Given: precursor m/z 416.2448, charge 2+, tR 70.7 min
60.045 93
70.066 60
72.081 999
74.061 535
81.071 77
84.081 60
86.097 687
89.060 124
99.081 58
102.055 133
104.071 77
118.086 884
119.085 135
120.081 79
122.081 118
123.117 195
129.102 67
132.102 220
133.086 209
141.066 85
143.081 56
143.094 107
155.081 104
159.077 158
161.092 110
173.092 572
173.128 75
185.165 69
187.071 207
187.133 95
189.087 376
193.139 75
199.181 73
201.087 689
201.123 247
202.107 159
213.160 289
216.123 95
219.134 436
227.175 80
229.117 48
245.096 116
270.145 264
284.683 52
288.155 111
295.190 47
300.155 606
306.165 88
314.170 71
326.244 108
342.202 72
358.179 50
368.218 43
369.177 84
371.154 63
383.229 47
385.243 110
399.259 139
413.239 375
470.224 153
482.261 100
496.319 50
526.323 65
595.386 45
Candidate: AEVLISTV
P(correct): 0.75
Close rivals: LLDALSTV - 0.15
Different peptides fit this precursor.
Precursor neutral mass: 830.475 Da
Peak annotations under the best match: 60.05 = imm(S), 72.08 = imm(V), 74.06 = imm(T), 86.10 = imm(L/I), 102.06 = imm(E), 118.09 = y1, 161.09 = internal-ST-CO, 173.09 = a2, 185.17 = internal-VL-CO, 189.09 = internal-ST, 199.18 = internal-LI-CO, 201.09 = b2, 201.12 = y2-H2O, 213.16 = internal-VL, 219.13 = y2, 227.18 = internal-LI, 229.12 = internal-EV, 288.16 = y3-H2O, 300.16 = b3, 306.17 = y3, 326.24 = internal-VLI, 342.20 = internal-EVL, 385.24 = a4, 413.24 = b4, 526.32 = b5

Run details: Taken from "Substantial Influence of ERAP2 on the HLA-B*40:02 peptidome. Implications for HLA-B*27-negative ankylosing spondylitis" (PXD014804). The material is from Homo sapiens. Recorded for this sample: strain: HMy2.C1R transfected with HLA-B*40:02; material: B lymphoblastoid cells; extract: HLA class I-bound peptides (W6/32 immunoaffinity, acid elution). The workflow contained no protease digestion step. Mass spectrometer: Q Exactive. Fragmentation method: HCD.